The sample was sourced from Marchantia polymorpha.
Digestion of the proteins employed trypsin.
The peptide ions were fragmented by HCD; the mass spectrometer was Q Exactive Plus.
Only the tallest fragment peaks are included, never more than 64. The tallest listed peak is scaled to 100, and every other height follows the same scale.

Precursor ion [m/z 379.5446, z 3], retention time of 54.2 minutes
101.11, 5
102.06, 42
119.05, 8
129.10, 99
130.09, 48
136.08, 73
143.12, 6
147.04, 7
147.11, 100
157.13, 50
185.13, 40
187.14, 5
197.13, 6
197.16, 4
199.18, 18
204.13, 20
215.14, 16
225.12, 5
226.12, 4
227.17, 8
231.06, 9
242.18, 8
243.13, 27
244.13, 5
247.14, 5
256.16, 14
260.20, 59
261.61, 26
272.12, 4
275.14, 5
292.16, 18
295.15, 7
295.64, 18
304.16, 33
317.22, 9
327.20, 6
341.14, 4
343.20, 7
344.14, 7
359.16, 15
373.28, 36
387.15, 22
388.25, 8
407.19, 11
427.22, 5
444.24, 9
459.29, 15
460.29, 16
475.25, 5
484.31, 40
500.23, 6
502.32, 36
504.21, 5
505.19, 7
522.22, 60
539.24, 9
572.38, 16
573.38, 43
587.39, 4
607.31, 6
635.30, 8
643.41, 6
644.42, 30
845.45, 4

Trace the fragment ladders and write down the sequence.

At charge 3+, a precursor m/z of 379.5446 gives a neutral mass of 1135.612 Da.

y ladder, starting at 19.018 for water plus a proton, read from the C-terminus:
y1 147.11: +128.09 = K
y2 260.20: +113.09 = L/I
y3 373.28: +113.08 = L/I
y4 502.32: +129.04 = E
Step from the final y ion to the whole peptide (MH+): 634.30 = unidentified residues

Series: b; read from: N-terminus; start: a proton (1.007):
b2 292.16: +291.15 = a gap that could be K + Y
b3 407.19: +115.03 = D
b4 522.22: +115.03 = D
b5 635.30: +113.08 = L/I

These singly charged ions give only part of the sequence: <gap 291.15>DDLELLK. L is written for L/I.

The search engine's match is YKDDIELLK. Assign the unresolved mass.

The gap of 291.15 is YK, calculated 291.158.
The peptide's calculated mass is 1135.612 Da.

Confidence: 99%
Explained peaks: Imm-K at 101.11 | Imm-E at 102.06 | y1-H2O+ at 129.10 | y1-NH3+ at 130.09 | Imm-Y at 136.08 | y1+ at 147.11 | y3++ at 187.14 | int LL-CO at 199.18 | int IE-CO at 215.14 | int IE-H2O at 225.12 | int LL at 227.17 | int DD at 231.06 | y2-H2O+ at 242.18 | int IE at 243.13 | y2+ at 260.20 | b4++ at 261.61 | b2-NH3+ at 275.14 | b2+ at 292.16 | int DDI at 344.14 | int KDD at 359.16 | y3+ at 373.28 | b3+ at 407.19 | y4-H2O+ at 484.31 | y4+ at 502.32 | b4-H2O+ at 504.21 | b4-NH3+ at 505.19 | b4+ at 522.22 | a5+ at 607.31 | b5+ at 635.30